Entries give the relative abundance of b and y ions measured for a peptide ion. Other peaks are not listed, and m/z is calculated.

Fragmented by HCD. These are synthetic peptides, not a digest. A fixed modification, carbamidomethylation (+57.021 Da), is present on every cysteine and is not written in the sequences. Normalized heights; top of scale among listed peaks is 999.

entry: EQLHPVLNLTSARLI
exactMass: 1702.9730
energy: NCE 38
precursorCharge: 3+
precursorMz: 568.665
mzs: [132.102, 245.186, 258.108, 371.193, 401.287, 466.253, 472.324, 508.251, 559.356, 605.304, 660.404, 704.373, 773.488, 817.457, 887.531, 931.500, 1044.584, 1196.736]
intensities: [104, 72, 53, 34, 48, 16, 200, 238, 999, 27, 892, 133, 152, 118, 96, 281, 17, 31]
label: ["y1", "y2", "b2", "b3", "y3", "b8(2+)", "y4", "b4", "y5", "b5", "y6", "b6", "y7", "b7", "y8", "b8", "b9", "y11"]

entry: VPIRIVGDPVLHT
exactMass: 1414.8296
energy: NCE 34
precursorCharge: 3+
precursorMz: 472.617
mzs: [120.066, 197.128, 233.660, 257.124, 283.668, 290.202, 310.213, 341.182, 368.247, 370.208, 425.761, 466.314, 469.277, 474.287, 553.819, 566.330, 579.398, 610.362, 658.888, 681.357, 738.378, 837.446, 850.515, 947.567, 950.531, 1046.636]
intensities: [50, 122, 26, 999, 427, 167, 46, 29, 13, 286, 33, 60, 100, 120, 61, 547, 160, 166, 429, 13, 89, 15, 260, 351, 18, 16]
label: ["y1", "b2", "b4(2+)", "y2", "y5(2+)", "b5(2+)", "b3", "y6(2+)", "b7(2+)", "y3", "b8(2+)", "b4", "y4", "b9(2+)", "y10(2+)", "y5", "b5", "y11(2+)", "y12(2+)", "y6", "y7", "y8", "b8", "b9", "y9", "b10"]

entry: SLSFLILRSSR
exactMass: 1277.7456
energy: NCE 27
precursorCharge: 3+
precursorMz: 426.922
mzs: [175.119, 201.123, 366.230, 422.772, 496.306, 539.822, 596.364]
intensities: [36, 79, 22, 41, 86, 999, 47]
label: ["y1", "b2", "y6(2+)", "y7(2+)", "y8(2+)", "y9(2+)", "y10(2+)"]

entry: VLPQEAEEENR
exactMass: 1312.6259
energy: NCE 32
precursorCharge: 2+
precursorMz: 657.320
mzs: [175.119, 213.160, 289.162, 374.167, 418.204, 502.718, 547.247, 551.244, 607.786, 676.290, 747.327, 876.369, 1004.428, 1101.481, 1214.565]
intensities: [19, 57, 53, 3, 32, 25, 62, 999, 32, 67, 155, 303, 90, 239, 2]
label: ["y1", "b2", "y2", "y6(2+)", "y3", "y8(2+)", "y4", "y9(2+)", "y10(2+)", "y5", "y6", "y7", "y8", "y9", "y10"]